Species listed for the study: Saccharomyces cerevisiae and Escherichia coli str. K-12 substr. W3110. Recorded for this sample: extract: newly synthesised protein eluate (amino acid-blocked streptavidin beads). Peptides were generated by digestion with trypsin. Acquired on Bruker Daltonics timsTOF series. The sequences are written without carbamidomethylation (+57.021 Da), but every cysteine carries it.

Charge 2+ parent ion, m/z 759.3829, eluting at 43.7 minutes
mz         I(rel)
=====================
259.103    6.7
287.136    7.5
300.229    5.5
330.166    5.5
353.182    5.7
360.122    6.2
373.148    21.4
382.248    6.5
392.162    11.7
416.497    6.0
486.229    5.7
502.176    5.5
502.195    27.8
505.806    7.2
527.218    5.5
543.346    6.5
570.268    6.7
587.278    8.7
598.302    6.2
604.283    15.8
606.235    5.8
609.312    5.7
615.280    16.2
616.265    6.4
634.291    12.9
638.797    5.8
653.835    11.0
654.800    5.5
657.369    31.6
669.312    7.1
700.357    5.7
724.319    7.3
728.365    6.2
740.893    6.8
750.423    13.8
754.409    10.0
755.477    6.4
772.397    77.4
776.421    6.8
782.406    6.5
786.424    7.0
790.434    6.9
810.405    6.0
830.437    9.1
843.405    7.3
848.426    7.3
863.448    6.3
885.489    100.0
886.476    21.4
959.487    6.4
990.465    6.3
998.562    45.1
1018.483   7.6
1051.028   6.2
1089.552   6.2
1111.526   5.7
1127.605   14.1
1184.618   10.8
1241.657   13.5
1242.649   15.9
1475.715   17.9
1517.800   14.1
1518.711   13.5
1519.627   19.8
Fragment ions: y6 at 657.37, y7 +D at 772.40, y8 +I at 885.49, y9 +L at 998.56, y10 +E at 1127.61, y11 +G at 1184.62, y12 +G at 1241.66, b2-H2O at 259.10, b4-H2O at 373.15, b5-H2O at 502.20, b6-H2O at 615.28, b7-H2O at 728.37
First choice: EFGGELIDGGPWLK (99%)
Mods: none; Calculated monoisotopic mass: 1516.7562 Da; Backbone bonds with an ion: 7 of 13; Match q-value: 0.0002; Protein match: Isocitrate dehydrogenase [NADP] (icd, P08200); Position in protein: 252-265; Organism: Escherichia coli